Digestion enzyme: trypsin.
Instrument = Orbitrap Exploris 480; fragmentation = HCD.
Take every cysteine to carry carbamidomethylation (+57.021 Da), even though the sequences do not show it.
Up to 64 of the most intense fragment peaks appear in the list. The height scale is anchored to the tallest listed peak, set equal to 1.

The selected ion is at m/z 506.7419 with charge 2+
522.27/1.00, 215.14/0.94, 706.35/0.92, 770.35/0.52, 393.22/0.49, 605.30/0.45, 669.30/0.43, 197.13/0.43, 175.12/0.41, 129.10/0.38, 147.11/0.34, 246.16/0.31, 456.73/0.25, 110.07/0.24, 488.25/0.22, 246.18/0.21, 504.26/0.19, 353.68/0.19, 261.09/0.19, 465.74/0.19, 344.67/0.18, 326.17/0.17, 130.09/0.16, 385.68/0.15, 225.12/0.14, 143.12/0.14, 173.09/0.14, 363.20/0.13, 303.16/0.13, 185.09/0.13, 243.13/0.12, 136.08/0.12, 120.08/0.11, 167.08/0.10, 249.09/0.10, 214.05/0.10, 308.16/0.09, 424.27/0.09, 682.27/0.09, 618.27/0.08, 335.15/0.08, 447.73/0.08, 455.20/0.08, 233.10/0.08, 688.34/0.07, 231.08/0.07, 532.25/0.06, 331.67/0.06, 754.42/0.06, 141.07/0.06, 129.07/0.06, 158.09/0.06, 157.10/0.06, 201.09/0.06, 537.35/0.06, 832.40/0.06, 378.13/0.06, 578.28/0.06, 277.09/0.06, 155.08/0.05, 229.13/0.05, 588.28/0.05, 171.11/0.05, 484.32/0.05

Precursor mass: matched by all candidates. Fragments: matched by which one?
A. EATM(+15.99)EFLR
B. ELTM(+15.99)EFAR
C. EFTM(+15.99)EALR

Answer: B (ELTM(+15.99)EFAR). Series b and y, matched ions: 2 for A, 9 for B and 1 for C.

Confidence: 99%
Fragment annotation: imm(F) at 120.08 | y1-NH3 at 158.09 | y1 at 175.12 | a2 at 215.14 | b2-H2O at 225.12 | y2-NH3 at 229.13 | int TM(+15.99)-H2O at 231.08 | b2 at 243.13 | y2 at 246.16 | int TM(+15.99) at 249.09 | int M(+15.99)E at 277.09 | y5-CH4SO(2+) at 303.16 | b3-H2O at 326.17 | y5(2+) at 335.15 | y6-CH4SO(2+) at 353.68 | int TM(+15.99)E at 378.13 | y6(2+) at 385.68 | y3 at 393.22 | y4-H2O at 504.26 | y4 at 522.27 | y5-CH4SO at 605.30 | y5 at 669.30 | y6-CH4SO at 706.35 | y6 at 770.35